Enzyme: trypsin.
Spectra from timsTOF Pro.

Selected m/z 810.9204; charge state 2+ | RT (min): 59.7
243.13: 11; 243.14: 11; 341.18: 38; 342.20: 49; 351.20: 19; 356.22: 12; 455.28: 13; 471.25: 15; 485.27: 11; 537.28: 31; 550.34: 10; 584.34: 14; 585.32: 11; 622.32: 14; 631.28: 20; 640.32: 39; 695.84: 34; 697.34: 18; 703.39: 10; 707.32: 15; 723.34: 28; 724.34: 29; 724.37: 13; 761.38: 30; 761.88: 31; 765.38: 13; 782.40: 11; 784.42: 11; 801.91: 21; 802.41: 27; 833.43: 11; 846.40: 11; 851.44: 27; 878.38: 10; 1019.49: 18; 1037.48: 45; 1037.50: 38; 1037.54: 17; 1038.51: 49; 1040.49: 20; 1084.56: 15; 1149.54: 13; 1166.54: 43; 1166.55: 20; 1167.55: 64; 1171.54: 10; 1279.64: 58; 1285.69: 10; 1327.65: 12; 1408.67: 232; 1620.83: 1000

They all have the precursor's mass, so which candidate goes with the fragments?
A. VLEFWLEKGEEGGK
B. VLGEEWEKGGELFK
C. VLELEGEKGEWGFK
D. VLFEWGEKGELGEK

C; VLELEGEKGEWGFK. Counting the matched b and y ions gives 5 for A, 3 for B, 15 for C and 2 for D.

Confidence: secure, 99%
Peak assignments: 342.20 (b3), 351.20 (y3), 455.28 (b4), 537.28 (y4), 584.34 (b5), 640.32 (y11^2), 695.84 (y12-H2O^2), 723.34 (y6), 761.38 (y13^2), 761.88 (y13^2 isotope), 801.91 (p-H2O^2), 802.41 (p-NH3^2), 833.43 (y7-H2O), 851.44 (y7), 1019.49 (y9-H2O), 1037.50 (y9), 1084.56 (b10), 1149.54 (y10-NH3), 1166.55 (y10), 1279.64 (y11), 1327.65 (b12), 1408.67 (y12), 1620.83 (p)